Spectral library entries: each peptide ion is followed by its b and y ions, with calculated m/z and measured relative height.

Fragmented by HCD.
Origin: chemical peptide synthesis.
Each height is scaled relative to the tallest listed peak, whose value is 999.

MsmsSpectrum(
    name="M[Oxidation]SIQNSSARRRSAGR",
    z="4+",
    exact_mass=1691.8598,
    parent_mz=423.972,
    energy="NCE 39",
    mzs=[175.119,235.075,273.659,303.178,339.532,368.543,390.210,406.557,449.243,464.237,486.938,515.949,546.311,552.311,609.332],
    intensities=[468,72,128,56,56,90,167,366,999,46,220,181,42,51,65],
    ion=["y(1)","b(2)","y(5)²⁺","y(3)","y(9)³⁺","y(10)³⁺","y(4)","y(11)³⁺","y(12)³⁺","b(12)³⁺","y(13)³⁺","y(14)³⁺","y(5)","y(10)²⁺","y(11)²⁺"]
)

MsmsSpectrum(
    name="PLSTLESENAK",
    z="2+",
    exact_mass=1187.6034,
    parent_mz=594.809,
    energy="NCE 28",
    mzs=[147.113,211.144,298.176,332.193,399.224,461.235,512.308,546.283,548.267,677.310,790.394,891.442,978.474,1091.558],
    intensities=[153,466,153,45,56,59,47,42,170,224,189,191,999,202],
    ion=["y(1)","b(2)","b(3)","y(3)","b(4)","y(4)","b(5)","y(10)²⁺","y(5)","y(6)","y(7)","y(8)","y(9)","y(10)"]
)

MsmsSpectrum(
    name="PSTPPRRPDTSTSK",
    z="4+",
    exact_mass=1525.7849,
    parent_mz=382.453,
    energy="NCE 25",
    mzs=[147.113,185.092,234.145,335.514,414.558,431.890,446.230,448.241,460.900,477.251,523.272,596.807,647.331],
    intensities=[45,24,15,98,35,62,16,144,52,999,39,15,45],
    ion=["y(1)","b(2)","y(2)","b(9)³⁺","y(11)³⁺","b(12)³⁺","y(8)²⁺","y(12)³⁺","b(13)³⁺","y(13)³⁺","y(5)","b(11)²⁺","b(12)²⁺"]
)

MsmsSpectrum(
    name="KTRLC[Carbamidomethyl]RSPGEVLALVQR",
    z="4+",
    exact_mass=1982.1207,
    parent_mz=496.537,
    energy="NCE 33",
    mzs=[175.119,201.627,250.171,258.169,293.687,303.178,350.229,395.877,402.246,408.237,428.900,442.261,451.753,466.594,490.273,499.335,515.330,528.790,586.367,593.311,619.016,642.846,659.366,699.388,734.906,791.448],
    intensities=[192,31,4,52,10,228,12,86,525,10,65,12,9,23,21,6,448,21,576,999,29,646,10,272,273,52],
    ion=["y(1)","y(3)²⁺","b(4)²⁺","y(4)²⁺","y(5)²⁺","y(2)","y(6)²⁺","b(10)³⁺","y(3)","b(6)²⁺","b(11)³⁺","y(12)³⁺","b(7)²⁺","b(12)³⁺","b(13)³⁺","b(4)","y(4)","b(9)²⁺","y(5)","b(10)²⁺","y(16)³⁺","b(11)²⁺","b(5)","b(12)²⁺","b(13)²⁺","b(14)²⁺"]
)

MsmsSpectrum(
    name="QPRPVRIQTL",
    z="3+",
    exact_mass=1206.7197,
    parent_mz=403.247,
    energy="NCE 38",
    mzs=[132.102,233.150,367.725,424.267,474.292,488.296,540.338,578.341,630.393,826.515],
    intensities=[999,234,140,491,163,120,308,189,47,300],
    ion=["y(1)","y(2)","b(6)²⁺","b(7)²⁺","y(4)","b(8)²⁺","y(9)²⁺","b(5)","y(5)","y(7)"]
)

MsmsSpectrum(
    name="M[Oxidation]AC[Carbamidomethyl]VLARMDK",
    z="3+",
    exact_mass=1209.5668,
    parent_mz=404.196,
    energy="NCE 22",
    mzs=[147.113,219.080,310.663,367.205,379.110,393.180,416.739,475.224,478.179,496.754,532.273,549.281,620.318,733.403],
    intensities=[271,127,210,243,33,72,295,183,54,999,669,80,109,144],
    ion=["y(1)","b(2)","y(5)²⁺","y(6)²⁺","b(3)","y(3)","y(7)²⁺","b(8)²⁺","b(4)","y(8)²⁺","y(9)²⁺","y(4)","y(5)","y(6)"]
)

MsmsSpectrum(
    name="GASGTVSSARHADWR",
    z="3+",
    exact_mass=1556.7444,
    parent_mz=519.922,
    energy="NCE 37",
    mzs=[129.066,175.119,216.098,273.119,342.664,361.198,374.167,456.233,476.225,499.749,543.265,547.262,592.800,643.323,647.299,671.834,684.321,715.350],
    intensities=[108,72,26,4,5,999,4,11,15,30,205,18,114,55,3,126,37,186],
    ion=["b(2)","y(1)","b(3)","b(4)","y(5)²⁺","y(2)","b(5)","y(7)²⁺","y(3)","y(8)²⁺","y(9)²⁺","y(4)","y(10)²⁺","y(11)²⁺","b(8)","y(12)²⁺","y(5)","y(13)²⁺"]
)

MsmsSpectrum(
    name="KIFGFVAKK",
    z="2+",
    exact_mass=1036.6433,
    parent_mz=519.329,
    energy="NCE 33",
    mzs=[147.113,242.186,275.208,346.245,389.255,398.739,445.313,455.281,592.382,593.345,649.403,692.413,763.450,796.472,891.545,909.556],
    intensities=[249,103,180,199,36,20,88,42,53,47,243,61,81,999,59,378],
    ion=["y(1)","b(2)","y(2)","y(3)","b(3)","y(7)²⁺","y(4)","y(8)²⁺","y(5)","b(5)","y(6)","b(6)","b(7)","y(7)","b(8)","y(8)"]
)

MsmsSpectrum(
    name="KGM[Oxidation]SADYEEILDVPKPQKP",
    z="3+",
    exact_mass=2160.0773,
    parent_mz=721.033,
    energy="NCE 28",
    mzs=[116.071,186.124,244.166,333.159,347.716,372.224,385.163,397.250,420.191,449.684,454.764,469.277,491.228,511.306,514.206,567.848,570.747,597.372,606.255,627.290,632.369,684.803,694.425,734.337,769.319,778.422,871.454,895.438,898.361,908.520,959.467,1016.998,1021.604,1023.514,1027.404,1134.688,1140.488,1253.572,1368.599,1467.667],
    intensities=[757,20,174,26,220,26,26,138,21,119,69,356,46,128,388,49,202,50,148,100,59,130,927,27,180,38,28,32,282,440,93,51,276,426,999,30,406,27,151,51],
    ion=["y(1)","b(2)","y(2)","b(3)","y(6)²⁺","y(3)","b(7)²⁺","y(7)²⁺","b(4)","b(8)²⁺","y(8)²⁺","y(4)","b(5)","y(9)²⁺","b(9)²⁺","y(10)²⁺","b(10)²⁺","y(5)","b(6)","b(11)²⁺","y(11)²⁺","b(12)²⁺","y(6)","b(13)²⁺","b(7)","y(13)²⁺","y(15)²⁺","b(16)²⁺","b(8)","y(8)","b(17)²⁺","y(18)²⁺","y(9)","b(18)²⁺","b(9)","y(10)","b(10)","b(11)","b(12)","b(13)"]
)

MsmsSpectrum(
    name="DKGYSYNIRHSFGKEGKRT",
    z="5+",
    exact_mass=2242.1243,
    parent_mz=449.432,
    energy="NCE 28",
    mzs=[120.066,231.145,244.129,276.167,301.151,337.186,382.872,388.225,412.204,434.906,461.283,461.759,472.600,505.275,510.615,549.272,551.246,564.969,590.326,593.980,617.802,648.334,651.855,708.397,765.418,775.442],
    intensities=[180,121,62,17,23,71,26,155,34,88,86,122,242,221,999,24,190,422,106,532,50,29,24,20,28,30],
    ion=["y(1)","y(4)²⁺","b(2)","y(2)","b(3)","y(9)³⁺","y(10)³⁺","y(7)²⁺","b(10)³⁺","y(11)³⁺","y(4)","y(8)²⁺","y(12)³⁺","y(9)²⁺","y(13)³⁺","b(9)²⁺","b(5)","y(14)³⁺","y(5)","y(15)³⁺","b(10)²⁺","y(16)³⁺","y(11)²⁺","y(12)²⁺","y(13)²⁺","y(7)"]
)

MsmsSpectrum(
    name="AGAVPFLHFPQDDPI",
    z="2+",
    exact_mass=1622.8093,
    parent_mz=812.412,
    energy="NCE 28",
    mzs=[129.066,132.102,200.103,229.155,299.171,344.182,396.224,459.209,583.311,587.267,656.377,663.330,684.320,698.338,712.864,746.865,793.436,831.388,940.504,968.447,1037.557,1081.531,1165.615,1228.600,1280.642,1325.652,1395.669,1424.721],
    intensities=[41,11,658,999,264,105,13,7,24,7,22,267,201,17,29,16,67,84,150,65,9,26,54,27,60,755,283,7],
    ion=["b(2)","y(1)","b(3)","y(2)","b(4)","y(3)","b(5)","y(4)","b(11)²⁺","y(5)","b(7)","y(11)²⁺","y(6)","b(13)²⁺","y(12)²⁺","b(14)²⁺","b(8)","y(7)","b(9)","y(8)","b(10)","y(9)","b(11)","y(10)","b(12)","y(11)","b(13)","y(12)"]
)

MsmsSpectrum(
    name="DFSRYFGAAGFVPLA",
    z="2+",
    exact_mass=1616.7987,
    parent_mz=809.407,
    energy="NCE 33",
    mzs=[203.139,263.103,300.192,399.260,472.717,506.236,508.235,536.746,610.280,669.299,816.367,873.389,944.426,1015.463,1072.485,1219.553,1318.621],
    intensities=[130,9,999,57,15,22,28,54,20,11,15,19,55,45,251,357,540],
    ion=["y(2)","b(2)","y(3)","y(4)","b(8)²⁺","b(4)","b(9)²⁺","b(10)²⁺","b(11)²⁺","b(5)","b(6)","b(7)","b(8)","b(9)","b(10)","b(11)","b(12)"]
)

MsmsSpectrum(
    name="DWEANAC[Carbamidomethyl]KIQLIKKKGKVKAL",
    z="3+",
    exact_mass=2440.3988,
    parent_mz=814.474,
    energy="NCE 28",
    mzs=[132.102,203.139,302.114,331.234,430.302,431.156,436.308,488.203,500.355,502.193,556.898,608.774,615.419,687.273,734.011,743.514,798.058,849.953,871.609,878.074,913.592,970.614,999.704,1006.132,1056.093,1070.654,1112.788],
    intensities=[49,52,999,252,67,538,44,39,82,193,81,57,190,54,70,225,66,92,199,306,336,706,157,968,150,693,85],
    ion=["y(1)","y(2)","b(2)","y(3)","y(4)","b(3)","y(8)²⁺","b(8)²⁺","y(9)²⁺","b(4)","y(10)²⁺","b(10)²⁺","y(6)","b(6)","y(13)²⁺","y(7)","y(14)²⁺","b(14)²⁺","y(8)","y(15)²⁺","y(16)²⁺","y(17)²⁺","y(9)","y(18)²⁺","b(18)²⁺","y(19)²⁺","y(10)"]
)